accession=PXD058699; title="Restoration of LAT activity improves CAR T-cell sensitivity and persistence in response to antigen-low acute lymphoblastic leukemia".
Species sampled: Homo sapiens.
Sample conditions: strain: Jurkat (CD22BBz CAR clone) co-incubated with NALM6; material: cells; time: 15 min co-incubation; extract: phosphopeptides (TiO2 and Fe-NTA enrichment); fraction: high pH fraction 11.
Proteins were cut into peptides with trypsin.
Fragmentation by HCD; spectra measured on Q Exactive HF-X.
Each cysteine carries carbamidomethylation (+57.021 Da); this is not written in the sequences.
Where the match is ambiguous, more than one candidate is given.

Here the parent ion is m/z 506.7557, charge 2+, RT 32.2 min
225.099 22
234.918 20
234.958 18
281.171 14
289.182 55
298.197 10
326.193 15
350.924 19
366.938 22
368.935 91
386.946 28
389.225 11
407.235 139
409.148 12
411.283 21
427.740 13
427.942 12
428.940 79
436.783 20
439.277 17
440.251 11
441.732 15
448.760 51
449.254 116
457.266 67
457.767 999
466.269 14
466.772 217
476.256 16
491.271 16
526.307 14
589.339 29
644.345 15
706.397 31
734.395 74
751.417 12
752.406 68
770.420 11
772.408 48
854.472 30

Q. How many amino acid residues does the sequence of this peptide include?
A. 7 amino acid residues.

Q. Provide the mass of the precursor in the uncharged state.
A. Computed: 1011.497 Da. Method: (m/z − 1.00728) × 2.

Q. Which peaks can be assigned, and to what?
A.
- 407.235: y3 +PER[Label:13C(6)]
- 326.193: b2 +R[Label:13C(6)]Y
- 439.277: b3 +L
- 389.225: y3-H2O
- 476.256: y4-H3PO4
- 589.339: y5-H3PO4
- 752.406: y6-H3PO4
- 734.395: b6-H3PO4
- 298.197: a2
- 411.283: a3
- 457.767: parent-H3PO4++

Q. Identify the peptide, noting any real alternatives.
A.
1. R[Label:13C(6)]YLS[Phospho]PER[Label:13C(6)]: 99%

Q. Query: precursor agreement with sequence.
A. The theoretical m/z is 506.7544, which gives an error of +2.7 ppm.

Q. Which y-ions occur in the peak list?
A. y3.

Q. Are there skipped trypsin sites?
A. Zero.

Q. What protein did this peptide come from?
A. Isoform 2 of Echinoderm microtubule-associated protein-like 2 (EML2, O95834-2), residues 122 to 128 (shared; other genes: 1).